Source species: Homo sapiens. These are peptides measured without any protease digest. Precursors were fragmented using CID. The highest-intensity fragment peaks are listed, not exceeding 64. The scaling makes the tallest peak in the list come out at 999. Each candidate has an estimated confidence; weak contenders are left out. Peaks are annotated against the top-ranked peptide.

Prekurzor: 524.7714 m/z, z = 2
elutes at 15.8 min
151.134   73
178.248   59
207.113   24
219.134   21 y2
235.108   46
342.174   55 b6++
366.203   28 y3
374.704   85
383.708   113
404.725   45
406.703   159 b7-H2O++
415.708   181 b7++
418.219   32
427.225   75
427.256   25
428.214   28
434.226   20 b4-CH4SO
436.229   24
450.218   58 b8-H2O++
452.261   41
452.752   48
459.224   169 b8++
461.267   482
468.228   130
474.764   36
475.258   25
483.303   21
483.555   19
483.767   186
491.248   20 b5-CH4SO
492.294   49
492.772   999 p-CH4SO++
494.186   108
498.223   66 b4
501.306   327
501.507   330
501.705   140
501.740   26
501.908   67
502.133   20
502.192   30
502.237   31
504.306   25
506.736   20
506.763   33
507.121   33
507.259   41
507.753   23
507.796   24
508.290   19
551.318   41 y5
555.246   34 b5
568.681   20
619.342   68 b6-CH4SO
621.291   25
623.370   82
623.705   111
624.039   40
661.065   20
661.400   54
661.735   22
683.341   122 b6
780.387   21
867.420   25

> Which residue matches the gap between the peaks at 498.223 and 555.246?
Observed difference: 57.023. Matching residue: glycine (G). Residue mass: 57.021.

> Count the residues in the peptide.
Its length is 9 residues.

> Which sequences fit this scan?
GRM(+15.99)HGKFSL (confidence 0.99)

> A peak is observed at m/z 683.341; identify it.
Ion: b6. m/z: 683.341. Corresponds to the first 6 residues (GRMHGK), charge 1+.

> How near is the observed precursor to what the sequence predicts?
Computed m/z 524.7715, giving -0.1 ppm error.

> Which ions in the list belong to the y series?
y2, y3 and y5.

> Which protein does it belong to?
Kinesin-like protein KIF2C (KIF2C, Q99661), residues 482 to 490.